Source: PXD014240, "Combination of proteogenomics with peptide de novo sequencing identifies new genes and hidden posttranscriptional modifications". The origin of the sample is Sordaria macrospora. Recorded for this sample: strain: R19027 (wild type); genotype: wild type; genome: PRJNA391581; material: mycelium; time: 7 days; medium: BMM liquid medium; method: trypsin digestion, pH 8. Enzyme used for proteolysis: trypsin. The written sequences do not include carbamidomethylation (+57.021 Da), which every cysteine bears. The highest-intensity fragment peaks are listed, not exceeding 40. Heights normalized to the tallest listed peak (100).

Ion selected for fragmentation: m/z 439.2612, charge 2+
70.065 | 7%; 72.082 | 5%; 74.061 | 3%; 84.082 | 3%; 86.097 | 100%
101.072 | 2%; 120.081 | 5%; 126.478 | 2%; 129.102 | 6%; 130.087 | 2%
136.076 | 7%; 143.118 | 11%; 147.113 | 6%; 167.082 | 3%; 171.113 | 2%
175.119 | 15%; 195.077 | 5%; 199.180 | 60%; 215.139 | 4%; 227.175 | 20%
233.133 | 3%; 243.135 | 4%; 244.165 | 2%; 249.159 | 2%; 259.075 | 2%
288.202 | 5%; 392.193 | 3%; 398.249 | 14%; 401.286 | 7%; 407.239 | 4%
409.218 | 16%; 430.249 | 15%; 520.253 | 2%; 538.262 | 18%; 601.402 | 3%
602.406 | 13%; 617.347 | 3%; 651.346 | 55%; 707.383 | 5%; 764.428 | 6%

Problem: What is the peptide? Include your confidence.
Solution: LLLEYAR
Certainty: 99%

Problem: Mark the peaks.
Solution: 175.119: y1, 409.218: y3, 538.262: y4, 651.346: y5, 764.428: y6, 227.175: b2, 392.193: y3-NH3, 520.253: y4-H2O, 199.180: a2, 215.139: internal LE-CO, 243.135: internal LE, 86.097: immonium L/I, 136.076: immonium Y

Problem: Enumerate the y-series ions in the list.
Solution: y1, y3, y4, y5 and y6.